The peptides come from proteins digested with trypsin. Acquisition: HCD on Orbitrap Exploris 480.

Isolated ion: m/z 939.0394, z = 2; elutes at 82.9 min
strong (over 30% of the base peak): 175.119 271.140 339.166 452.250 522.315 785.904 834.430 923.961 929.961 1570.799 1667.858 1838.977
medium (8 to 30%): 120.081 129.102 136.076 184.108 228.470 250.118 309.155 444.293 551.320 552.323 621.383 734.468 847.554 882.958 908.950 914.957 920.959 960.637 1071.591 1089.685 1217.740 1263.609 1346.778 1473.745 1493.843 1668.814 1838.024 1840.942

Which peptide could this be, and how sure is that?
GVNLFEQEIILVPIHR (confident, 99%)

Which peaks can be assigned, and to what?
120.08 (immonium F), 129.10 (a_2), 175.12 (y_1), 271.14 (b_3), 522.32 (y_4), 621.38 (y_5), 734.47 (y_6), 847.55 (y_7), 960.64 (y_8), 1089.69 (y_9), 1217.74 (y_10), 1346.78 (y_11), 1493.84 (y_12)
Another precursor seems to contribute: NPPPPINFQEWDGLVR (2+, m/z 939.98): 309.16 (b_3), 444.29 (y_4), 1263.61 (y_10), 1473.75 (y_12), 1570.80 (y_13), 1667.86 (y_14)